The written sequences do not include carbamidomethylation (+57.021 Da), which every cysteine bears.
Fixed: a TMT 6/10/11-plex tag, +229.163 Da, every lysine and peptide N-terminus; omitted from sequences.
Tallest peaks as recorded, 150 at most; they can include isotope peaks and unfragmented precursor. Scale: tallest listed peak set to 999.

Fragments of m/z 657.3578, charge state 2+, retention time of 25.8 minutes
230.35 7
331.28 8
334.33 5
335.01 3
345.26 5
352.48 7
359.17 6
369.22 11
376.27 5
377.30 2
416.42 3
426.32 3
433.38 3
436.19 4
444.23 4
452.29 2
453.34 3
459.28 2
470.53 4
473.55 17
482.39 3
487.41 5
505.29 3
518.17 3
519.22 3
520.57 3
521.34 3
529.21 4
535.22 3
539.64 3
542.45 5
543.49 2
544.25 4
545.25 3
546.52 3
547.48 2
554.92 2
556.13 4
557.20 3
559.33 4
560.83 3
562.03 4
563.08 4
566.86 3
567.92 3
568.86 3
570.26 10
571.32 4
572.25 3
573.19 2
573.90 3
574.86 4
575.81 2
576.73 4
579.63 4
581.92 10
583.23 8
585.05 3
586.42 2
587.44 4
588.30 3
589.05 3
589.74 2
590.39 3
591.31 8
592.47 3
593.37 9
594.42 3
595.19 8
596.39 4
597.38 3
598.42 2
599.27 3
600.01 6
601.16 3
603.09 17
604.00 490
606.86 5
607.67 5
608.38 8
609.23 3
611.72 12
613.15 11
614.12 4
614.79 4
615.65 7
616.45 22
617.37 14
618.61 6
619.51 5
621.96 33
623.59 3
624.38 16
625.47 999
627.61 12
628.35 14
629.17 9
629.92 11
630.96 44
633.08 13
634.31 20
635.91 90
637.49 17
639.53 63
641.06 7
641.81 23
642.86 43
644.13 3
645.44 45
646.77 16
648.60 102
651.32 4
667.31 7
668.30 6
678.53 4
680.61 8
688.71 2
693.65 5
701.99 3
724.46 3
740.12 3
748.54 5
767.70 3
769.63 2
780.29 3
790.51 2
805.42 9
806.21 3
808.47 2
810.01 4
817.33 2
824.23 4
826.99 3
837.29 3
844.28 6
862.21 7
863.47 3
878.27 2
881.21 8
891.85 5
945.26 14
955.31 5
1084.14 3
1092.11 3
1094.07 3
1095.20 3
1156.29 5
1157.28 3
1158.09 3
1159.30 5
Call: EQM(+15.99)PLTPPR [0.90]
Modifications: oxidation on M3; Theoretical neutral mass: 1312.7012 Da; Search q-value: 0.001; Protein match: cGMP-specific 3',5'-cyclic phosphodiesterase (PDE5A, O76074); Position in protein: 132-140; Taxon: Homo sapiens; Measured neutral mass: 1312.701 Da
Ions assigned: b3-H2O = 616.45; b3 = 634.31; prec-H2O++ = 648.60

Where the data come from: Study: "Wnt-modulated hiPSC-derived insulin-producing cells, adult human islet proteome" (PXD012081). The sample originates from Homo sapiens. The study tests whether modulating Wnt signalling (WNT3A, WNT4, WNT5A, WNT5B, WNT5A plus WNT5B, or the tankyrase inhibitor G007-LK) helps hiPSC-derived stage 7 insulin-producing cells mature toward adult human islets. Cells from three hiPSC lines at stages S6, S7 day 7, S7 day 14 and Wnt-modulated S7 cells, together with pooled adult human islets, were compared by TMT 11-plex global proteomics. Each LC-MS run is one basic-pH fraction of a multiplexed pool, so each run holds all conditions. Cells and islets lysed, FASP digestion, TMT 11-plex labelling, offline basic pH reversed-phase fractionation into 12 fractions; nanoLC (Accucore C18, 2.5 h gradient) on Orbitrap Fusion with multi-notch SPS-MS3 quantification. Experimental condition: run type: fraction series; material: hiPSC-derived pancreatic endocrine cells and adult pancreatic islets (mixed in TMT pool); extract: basic pH reversed-phase peptide fraction. Peptides were produced with trypsin as the protease. Fragmentation: CID; instrument: Orbitrap Fusion. Fragments were measured at unit resolution, so match them within 0.5 m/z.